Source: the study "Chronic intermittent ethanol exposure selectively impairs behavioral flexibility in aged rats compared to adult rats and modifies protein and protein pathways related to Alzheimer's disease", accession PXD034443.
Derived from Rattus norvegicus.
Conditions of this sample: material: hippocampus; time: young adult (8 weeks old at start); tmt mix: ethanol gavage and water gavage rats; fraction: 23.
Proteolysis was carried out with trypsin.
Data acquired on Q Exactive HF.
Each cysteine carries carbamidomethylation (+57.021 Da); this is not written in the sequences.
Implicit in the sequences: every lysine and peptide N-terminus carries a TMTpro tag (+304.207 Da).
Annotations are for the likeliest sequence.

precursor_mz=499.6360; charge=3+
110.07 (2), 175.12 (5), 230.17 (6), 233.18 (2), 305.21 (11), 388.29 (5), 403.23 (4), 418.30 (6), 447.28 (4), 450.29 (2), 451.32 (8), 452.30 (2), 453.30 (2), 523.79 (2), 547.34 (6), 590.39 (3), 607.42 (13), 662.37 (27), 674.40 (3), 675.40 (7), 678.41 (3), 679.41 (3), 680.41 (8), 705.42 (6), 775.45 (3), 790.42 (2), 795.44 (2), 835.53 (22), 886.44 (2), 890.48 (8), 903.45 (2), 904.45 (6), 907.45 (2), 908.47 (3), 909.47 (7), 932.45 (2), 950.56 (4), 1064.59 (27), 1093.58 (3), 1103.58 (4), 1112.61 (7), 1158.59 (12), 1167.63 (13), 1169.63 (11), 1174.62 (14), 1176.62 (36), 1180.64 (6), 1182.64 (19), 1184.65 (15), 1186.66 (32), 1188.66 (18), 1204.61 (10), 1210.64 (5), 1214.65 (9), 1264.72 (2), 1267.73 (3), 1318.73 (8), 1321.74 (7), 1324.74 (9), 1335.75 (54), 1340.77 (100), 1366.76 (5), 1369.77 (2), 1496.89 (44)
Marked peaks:
y1 +K 451.32
y2 +R 607.42
y4 +ID 835.53
y5 +D 950.56
b1 +L 418.30
b2 +E 547.34
b3 +D 662.37
b4 +I 775.45
b5 +D 890.48
b6 2+ +R 523.79
y2-NH3 590.39
y3-NH3 705.42
precursor 1496.89
whole tag 305.21
Assignment: LEDIDRK
Confidence: almost certain, 99%
Molecular formula: C53[13C]14H115N13[15N]4O20; Calculated monoisotopic mass: 1495.8855 Da; Error: +0.4 ppm; Share of listed intensity explained: 24%; Bonds covered: 6 of 6; From protein: RCG55706 (Stam, A0A0G2K9W6); Protein positions: 349-355; Protein's organism: Rattus norvegicus; Neutral mass: 1495.886 Da